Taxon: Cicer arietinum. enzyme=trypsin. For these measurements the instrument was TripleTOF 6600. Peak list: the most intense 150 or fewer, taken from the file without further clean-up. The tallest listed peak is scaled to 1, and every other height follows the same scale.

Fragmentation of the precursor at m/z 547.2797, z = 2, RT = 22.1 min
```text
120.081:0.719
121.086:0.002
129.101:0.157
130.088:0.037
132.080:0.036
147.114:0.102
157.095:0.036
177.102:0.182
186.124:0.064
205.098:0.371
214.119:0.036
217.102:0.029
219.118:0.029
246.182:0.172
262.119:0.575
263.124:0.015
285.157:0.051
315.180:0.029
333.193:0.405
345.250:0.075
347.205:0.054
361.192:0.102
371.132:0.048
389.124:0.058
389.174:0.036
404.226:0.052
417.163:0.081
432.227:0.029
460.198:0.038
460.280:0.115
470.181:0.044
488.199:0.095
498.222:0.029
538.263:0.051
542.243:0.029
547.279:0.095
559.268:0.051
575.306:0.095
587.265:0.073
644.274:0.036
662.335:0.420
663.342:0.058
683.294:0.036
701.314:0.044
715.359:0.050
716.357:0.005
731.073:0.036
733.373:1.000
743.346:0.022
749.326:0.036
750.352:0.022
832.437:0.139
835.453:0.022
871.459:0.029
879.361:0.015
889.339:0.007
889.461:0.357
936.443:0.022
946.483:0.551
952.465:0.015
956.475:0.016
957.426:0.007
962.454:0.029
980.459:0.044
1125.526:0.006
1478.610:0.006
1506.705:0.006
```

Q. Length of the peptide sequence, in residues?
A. 11 amino acid residues.

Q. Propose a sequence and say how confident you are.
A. FGGVASDDVVK
Conf.: very high

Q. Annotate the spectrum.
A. y1+ at 147.11; y2+ at 246.18; y3+ at 345.25; y4+ at 460.28; y5+ at 575.31; y6+ at 662.34; y7+ at 733.37; y8+ at 832.44; y9+ at 889.46; y10+ at 946.48; b2+ at 205.10; b3+ at 262.12; b4+ at 361.19; b5+ at 432.23; b8+ at 749.33; y1-H2O+ at 129.10; y1-NH3+ at 130.09; y7-H2O+ at 715.36; y9-H2O+ at 871.46; a2+ at 177.10; a4+ at 333.19; precursor++ at 547.28; GGV internal at 214.12; GGVA internal at 285.16; SDDV internal at 417.16; imm. F at 120.08; b3+ iso1 at 263.12; y6+ iso1 at 663.34; y7-H2O+ iso1 at 716.36

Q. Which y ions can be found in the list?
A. y1, y2, y3, y4, y5, y6, y7, y8, y9 and y10.

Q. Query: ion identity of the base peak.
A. m/z 733.373 corresponds to y7+, i.e. the last 7 residues (ASDDVVK), charge 1+.